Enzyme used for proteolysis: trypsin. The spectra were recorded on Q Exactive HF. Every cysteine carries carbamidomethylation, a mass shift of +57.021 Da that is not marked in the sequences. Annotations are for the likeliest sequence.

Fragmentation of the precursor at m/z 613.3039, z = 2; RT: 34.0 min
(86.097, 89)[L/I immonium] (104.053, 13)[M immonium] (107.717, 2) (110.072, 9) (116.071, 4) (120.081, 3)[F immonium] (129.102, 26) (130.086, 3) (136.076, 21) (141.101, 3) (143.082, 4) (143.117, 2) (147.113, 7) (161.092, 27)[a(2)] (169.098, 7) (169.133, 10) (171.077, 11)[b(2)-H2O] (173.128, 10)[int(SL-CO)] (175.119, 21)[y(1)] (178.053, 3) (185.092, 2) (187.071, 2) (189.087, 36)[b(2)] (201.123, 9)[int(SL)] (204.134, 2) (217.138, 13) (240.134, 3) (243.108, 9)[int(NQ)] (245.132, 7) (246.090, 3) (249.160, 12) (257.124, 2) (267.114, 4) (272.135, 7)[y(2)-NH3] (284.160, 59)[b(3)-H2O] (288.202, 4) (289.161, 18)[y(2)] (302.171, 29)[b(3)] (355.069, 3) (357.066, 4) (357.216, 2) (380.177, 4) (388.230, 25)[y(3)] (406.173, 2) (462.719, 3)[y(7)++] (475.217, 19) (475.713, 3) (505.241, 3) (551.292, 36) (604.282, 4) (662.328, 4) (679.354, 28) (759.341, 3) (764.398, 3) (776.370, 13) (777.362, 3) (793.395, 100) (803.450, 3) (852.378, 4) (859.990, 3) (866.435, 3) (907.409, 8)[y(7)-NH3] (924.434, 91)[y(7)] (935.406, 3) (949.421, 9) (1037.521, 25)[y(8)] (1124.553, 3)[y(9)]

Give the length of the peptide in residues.
10 residues in total.

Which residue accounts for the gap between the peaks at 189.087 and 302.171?
The spacing comes out at 113.084. That corresponds to leucine or isoleucine (L/I), residue mass 113.084.

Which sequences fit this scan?
TSLM[+15.9949]NQFVNR, 0.98

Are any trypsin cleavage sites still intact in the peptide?
Missed cleavages: none.

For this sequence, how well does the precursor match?
The calculated m/z is 613.3033, so the error is +0.9 ppm.

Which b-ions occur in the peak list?
b2 and b3.